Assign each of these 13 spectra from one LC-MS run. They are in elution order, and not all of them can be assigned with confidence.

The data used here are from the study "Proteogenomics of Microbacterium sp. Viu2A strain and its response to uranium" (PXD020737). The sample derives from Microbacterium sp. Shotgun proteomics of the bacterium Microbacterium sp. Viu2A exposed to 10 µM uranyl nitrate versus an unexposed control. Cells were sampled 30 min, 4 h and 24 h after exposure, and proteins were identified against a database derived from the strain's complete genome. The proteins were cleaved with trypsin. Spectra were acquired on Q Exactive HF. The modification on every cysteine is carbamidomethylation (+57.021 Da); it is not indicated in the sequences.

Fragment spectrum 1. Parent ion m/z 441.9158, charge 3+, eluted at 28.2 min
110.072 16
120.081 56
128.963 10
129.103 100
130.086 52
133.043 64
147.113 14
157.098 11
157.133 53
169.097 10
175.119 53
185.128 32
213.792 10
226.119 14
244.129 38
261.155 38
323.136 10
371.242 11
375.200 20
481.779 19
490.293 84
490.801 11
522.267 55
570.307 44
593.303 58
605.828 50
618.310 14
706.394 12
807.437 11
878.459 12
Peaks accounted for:
175.12  y1+ +R
371.24  y3+ +PV
490.29  y9++
570.31  y10++ +C
605.83  y11++ +A
185.13  b2+ +IA
481.78  y9-NH3++
157.13  a2+
226.12  int. PAG
133.04  immonium C(cam)
Best candidate: IACPAGQRVPVR
P(correct): 0.90
Likely interfering peptide: TTDKATLAFNNK [z=3] - y1+ 147.11, y2+ 261.16, y3+ 375.20, y4+ 522.27, y5+ 593.30, b6+ 618.31, y7+ 807.44

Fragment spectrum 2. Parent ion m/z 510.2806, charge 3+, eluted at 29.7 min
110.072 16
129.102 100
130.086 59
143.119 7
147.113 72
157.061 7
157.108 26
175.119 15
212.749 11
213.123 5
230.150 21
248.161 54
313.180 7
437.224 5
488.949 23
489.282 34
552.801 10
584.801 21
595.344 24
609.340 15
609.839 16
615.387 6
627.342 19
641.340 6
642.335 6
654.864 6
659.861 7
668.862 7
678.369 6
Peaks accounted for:
147.11  y1+ +K
248.16  y2+ +T
313.18  b6++
584.80  b11++
641.34  b12++ +I
129.10  y1-H2O+
130.09  y1-NH3+
230.15  y2-H2O+
488.95  parent-CH4SO+++
489.28  parent-CH4SO+++ iso1
Best candidate: RPASGRPELM(+15.99)GITK
P(correct): 0.90

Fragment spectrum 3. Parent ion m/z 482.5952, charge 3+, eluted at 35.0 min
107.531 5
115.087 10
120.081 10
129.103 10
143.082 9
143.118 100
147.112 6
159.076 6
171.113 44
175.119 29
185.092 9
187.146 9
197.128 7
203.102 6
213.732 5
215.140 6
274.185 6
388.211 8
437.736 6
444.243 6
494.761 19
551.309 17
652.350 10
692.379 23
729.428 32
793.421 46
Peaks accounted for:
175.12  y1+ +R
444.24  y8++
494.76  y9++ +T
551.31  y10++ +L
652.35  y12++ +TT
143.08  b2+ +AA
115.09  a2+
Best candidate: AATTLTGSPDLSRR
P(correct): 0.90

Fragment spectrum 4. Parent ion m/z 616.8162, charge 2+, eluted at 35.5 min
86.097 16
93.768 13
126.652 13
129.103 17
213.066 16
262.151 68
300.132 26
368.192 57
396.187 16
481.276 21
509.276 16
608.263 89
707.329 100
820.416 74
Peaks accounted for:
262.15  y2+ +SR
608.26  y6+
707.33  y7+ +V
820.42  y8+ +L
396.19  b5-NH3+
509.28  b6-NH3+
300.13  int. GGNA
86.10  immonium L/I
Best candidate: LGGNALVSGSDSR
P(correct): 0.90

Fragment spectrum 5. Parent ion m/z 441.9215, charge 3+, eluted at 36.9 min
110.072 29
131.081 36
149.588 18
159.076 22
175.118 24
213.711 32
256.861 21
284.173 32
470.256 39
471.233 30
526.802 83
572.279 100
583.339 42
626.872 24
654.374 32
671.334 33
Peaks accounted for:
175.12  y1+ +R
470.26  y8++
526.80  y9++ +L
583.34  y10++ +L
626.87  y11++ +S
159.08  b2+ +AS
131.08  a2+
110.07  immonium H
Best candidate: ASLLLRDSVHGR
P(correct): 0.90

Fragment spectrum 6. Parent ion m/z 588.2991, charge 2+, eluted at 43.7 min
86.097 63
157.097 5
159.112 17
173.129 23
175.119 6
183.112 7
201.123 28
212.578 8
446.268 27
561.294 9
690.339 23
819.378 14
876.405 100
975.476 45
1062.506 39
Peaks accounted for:
175.12  y1+ +R
446.27  y4+ +SIA
561.29  y5+ +D
690.34  y6+ +E
819.38  y7+ +E
876.41  y8+ +G
975.48  y9+ +V
1062.51  y10+ +S
201.12  b2+ +IS
183.11  b2-H2O+
173.13  a2+
157.10  int. VG
86.10  immonium L/I
Best candidate: ISVGEEDSIAR
P(correct): 0.99

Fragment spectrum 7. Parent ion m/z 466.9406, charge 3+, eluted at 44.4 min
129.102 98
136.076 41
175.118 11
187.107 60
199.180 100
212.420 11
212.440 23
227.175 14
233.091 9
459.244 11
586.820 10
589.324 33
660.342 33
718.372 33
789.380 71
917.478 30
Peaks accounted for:
175.12  y1+ +R
660.34  y7+
789.38  y8+ +E
917.48  y9+ +K
459.24  y9++
586.82  y12++ +AAL
227.18  b2+ +II
199.18  a2+
Best candidate: IIAALKEASGNGVR
P(correct): 0.90

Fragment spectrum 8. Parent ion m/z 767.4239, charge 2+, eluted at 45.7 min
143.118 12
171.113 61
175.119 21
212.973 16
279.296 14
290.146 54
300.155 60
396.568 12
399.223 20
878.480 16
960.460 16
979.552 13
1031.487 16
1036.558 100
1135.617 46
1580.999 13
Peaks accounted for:
878.48  y7+
1036.56  y9+ +GT
1135.62  y10+ +V
171.11  b2+ +GL
300.16  b3+ +E
399.22  b4+ +V
143.12  a2+
Best candidate: GLEVVGTGYRVQQK
P(correct): 0.90

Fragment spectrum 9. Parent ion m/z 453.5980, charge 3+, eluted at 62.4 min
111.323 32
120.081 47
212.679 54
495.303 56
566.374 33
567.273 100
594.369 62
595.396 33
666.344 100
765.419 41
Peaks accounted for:
567.27  y5+
666.34  y6+ +V
765.42  y7+ +V
495.30  b5+
594.37  b6+ +V
566.37  a6+
120.08  immonium F
Best candidate: GRAPLVVVSEGFK
P(correct): 0.90

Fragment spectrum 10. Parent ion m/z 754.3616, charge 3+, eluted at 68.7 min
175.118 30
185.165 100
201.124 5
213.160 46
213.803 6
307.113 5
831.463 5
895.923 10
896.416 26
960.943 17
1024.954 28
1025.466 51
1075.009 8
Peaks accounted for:
175.12  y1+ +R
895.92  y16++
1024.95  y18++ +EE
213.16  b2+ +IV
896.42  b17-NH3++
185.17  a2+
Best candidate: IVEEGGPELADRLENEGYDR
P(correct): 0.60

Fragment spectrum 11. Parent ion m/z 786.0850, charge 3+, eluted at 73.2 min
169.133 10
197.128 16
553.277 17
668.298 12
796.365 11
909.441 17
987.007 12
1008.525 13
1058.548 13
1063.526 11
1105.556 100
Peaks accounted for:
553.28  y4+
668.30  y5+ +D
796.37  y6+ +Q
909.44  y7+ +I
1008.53  y8+ +V
1105.56  y9+ +P
169.13  int. VP-CO
197.13  int. VP
Best candidate: QLGNLNREQVVPVIQDTYNR
P(correct): 0.90

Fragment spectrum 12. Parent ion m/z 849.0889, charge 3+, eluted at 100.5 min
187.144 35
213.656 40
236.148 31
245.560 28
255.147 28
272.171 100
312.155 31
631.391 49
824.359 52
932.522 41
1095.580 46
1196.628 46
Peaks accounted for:
272.17  y2+ +PR
631.39  y5+ +FLV
932.52  y8+ +SDV
1095.58  y9+ +Y
1196.63  y10+ +T
824.36  b7+
255.15  y2-NH3+
Best candidate: M(+15.99)KFSGEQPTVDLTYSDVFLVPR
P(correct): 0.90

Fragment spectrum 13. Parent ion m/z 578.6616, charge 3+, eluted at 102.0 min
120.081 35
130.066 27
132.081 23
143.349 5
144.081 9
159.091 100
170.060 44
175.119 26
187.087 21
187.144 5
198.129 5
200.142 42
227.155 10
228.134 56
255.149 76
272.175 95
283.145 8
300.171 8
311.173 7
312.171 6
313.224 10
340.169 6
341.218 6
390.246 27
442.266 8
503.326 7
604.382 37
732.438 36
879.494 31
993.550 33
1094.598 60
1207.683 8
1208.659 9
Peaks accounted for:
175.12  y1+ +R
390.25  y3+ +SK
503.33  y4+ +I
604.38  y5+ +T
732.44  y6+ +Q
993.55  y8+ +NF
1094.60  y9+ +T
1207.68  y10+ +L
300.17  b2+ +WL
272.18  a2+
228.13  int. LGG
341.22  int. LGGL
442.27  int. LLTN
120.08  immonium F
159.09  immonium W
Best candidate: WLGGLLTNFQTISKR
P(correct): 0.99